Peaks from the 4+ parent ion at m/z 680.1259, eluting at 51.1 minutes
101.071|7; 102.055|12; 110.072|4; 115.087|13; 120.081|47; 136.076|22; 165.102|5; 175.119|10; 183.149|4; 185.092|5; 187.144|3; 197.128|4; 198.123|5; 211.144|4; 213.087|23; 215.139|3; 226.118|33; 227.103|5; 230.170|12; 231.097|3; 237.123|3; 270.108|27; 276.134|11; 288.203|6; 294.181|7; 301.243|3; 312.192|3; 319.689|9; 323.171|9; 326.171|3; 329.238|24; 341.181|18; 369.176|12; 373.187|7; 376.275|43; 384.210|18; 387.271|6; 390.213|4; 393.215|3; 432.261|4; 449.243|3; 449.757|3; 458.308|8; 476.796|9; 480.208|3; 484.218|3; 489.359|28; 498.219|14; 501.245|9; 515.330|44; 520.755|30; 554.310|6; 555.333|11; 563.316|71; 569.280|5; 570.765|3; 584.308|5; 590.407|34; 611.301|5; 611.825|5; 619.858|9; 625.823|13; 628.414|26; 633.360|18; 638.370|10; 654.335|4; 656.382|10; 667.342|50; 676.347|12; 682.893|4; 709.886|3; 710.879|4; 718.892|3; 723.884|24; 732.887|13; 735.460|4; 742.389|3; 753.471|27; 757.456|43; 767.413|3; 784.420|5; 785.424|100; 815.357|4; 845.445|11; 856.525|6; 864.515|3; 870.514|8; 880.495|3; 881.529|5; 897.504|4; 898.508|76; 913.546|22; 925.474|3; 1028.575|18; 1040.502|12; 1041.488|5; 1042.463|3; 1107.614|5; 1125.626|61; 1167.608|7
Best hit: (tmt)-IMEQGHDPLTLPQFQYTLK(tmt), 99%
Elemental formula: C119[13C]8H199N27[15N]2O34S | Precursor error: +3.0 ppm | Intensity explained: 32% | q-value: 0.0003 | Protein's organism: Oceanidesulfovibrio marinus | Order not fixed by the main ion series: I1-H6, P12-Q13
Fragment ions:
101.071: Q immonium
102.055: E immonium
110.072: H immonium
120.081: F immonium
136.076: Y immonium
230.170: intact tag
294.181: int. PLT-H2O
312.192: int. PLT
326.171: int. DPL
373.187: int. PQF
376.275: y1
432.261: y5-H2O++
489.359: y2
501.245: int. PQFQ
520.755: b7++
569.280: b8++
590.407: y3
625.823: b9++
667.342: b10-H2O++
676.347: b10++
723.884: b11-H2O++
732.887: b11++
735.460: y4-H2O
753.471: y4
845.445: b13++
881.529: y5
925.474: b6
1040.502: b7

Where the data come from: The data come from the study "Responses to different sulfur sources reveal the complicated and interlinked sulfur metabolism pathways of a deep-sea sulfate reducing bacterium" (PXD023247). Species sampled: Oceanidesulfovibrio marinus. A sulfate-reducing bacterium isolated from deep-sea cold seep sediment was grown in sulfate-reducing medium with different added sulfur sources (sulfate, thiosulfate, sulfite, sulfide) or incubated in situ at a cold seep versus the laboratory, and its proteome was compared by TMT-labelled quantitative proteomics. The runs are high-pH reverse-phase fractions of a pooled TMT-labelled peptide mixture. Recorded for this sample: run type: fraction series; strain: CS1; material: cells. The digest was prepared with trypsin. Spectra were recorded on Q Exactive Plus using HCD fragmentation.